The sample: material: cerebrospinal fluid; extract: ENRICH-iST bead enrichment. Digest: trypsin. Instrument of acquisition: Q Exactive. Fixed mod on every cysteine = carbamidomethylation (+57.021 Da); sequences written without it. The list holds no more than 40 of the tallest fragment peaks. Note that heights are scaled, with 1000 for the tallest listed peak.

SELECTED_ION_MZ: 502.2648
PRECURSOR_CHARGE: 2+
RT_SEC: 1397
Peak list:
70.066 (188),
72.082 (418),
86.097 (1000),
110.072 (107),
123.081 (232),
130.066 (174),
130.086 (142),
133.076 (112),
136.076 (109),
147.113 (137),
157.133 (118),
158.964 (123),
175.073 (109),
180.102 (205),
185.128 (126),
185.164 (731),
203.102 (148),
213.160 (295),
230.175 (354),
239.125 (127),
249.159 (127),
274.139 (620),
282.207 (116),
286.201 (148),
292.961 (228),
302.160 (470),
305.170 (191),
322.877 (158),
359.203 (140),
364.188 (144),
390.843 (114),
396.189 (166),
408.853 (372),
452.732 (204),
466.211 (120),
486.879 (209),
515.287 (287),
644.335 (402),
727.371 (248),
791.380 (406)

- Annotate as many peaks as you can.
  imm(P) = 70.066; imm(V) = 72.082; imm(L/I) = 86.097; a2 = 185.164; y2 = 203.102; b2 = 213.160; y3 = 359.203; y7-CH4SO^2 = 364.188; y7^2 = 396.189; y8^2 = 452.732; y5 = 515.287; y6 = 644.335; y7-CH4SO = 727.371; y7 = 791.380

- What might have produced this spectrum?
  VLM[Oxidation]EGVRPS (99%)

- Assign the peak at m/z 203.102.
  For m/z 203.102, the assignment is y2: the last 2 residues (PS), charge 1+.

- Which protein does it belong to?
  Complement C3 (C3, P01027), residues 307 to 315.

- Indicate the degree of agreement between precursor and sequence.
  Calc. m/z 502.2657, error -1.8 ppm.